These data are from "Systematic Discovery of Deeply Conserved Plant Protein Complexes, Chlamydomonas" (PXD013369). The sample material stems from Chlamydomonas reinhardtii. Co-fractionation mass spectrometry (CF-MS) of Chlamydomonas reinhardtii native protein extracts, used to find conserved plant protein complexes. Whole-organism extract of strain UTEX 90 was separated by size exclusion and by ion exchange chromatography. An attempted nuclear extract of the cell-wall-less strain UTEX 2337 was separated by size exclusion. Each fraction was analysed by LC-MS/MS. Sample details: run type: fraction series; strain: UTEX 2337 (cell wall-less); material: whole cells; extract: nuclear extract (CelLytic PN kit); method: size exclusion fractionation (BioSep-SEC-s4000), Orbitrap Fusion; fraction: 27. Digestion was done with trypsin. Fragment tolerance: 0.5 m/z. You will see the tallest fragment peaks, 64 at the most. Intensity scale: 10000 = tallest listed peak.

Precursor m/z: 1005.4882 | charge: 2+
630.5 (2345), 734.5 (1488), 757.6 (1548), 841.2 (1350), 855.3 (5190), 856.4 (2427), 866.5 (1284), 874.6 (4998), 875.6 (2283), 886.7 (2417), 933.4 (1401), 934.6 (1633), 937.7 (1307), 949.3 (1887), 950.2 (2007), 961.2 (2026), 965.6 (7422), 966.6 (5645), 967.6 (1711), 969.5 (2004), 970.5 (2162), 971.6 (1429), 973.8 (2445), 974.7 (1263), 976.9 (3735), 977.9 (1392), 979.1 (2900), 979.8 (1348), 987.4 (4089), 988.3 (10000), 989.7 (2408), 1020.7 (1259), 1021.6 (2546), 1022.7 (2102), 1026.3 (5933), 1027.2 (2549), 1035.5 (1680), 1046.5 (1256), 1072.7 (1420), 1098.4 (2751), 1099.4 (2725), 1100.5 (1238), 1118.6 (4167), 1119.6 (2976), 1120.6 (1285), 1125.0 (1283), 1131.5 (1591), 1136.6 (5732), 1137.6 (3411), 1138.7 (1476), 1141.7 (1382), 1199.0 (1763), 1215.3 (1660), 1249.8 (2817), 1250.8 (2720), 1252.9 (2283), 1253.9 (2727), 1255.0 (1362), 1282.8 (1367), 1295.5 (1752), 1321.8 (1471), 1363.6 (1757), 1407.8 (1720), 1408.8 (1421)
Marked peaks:
y6 630.5
y15²⁺ 841.2
y8 874.6
y8+i 875.6
b9 989.7
y9 1021.6
y9+i 1022.7
b10-H2O or y10-H2O 1118.6
y10 1136.6
y10+i 1137.6
y11 1249.8
y11+i 1250.8
y13 1407.8
y13+i 1408.8
Possible peptides:
1. VTEWSSALDM(ox)PFPLMAAK (confidence 80%)
2. VTEWSSALDMPFPLM(ox)AAK (confidence 10%)
The site of the modification is ambiguous.
Organism: Chlamydomonas reinhardtii | Precursor neutral mass: 2008.962 Da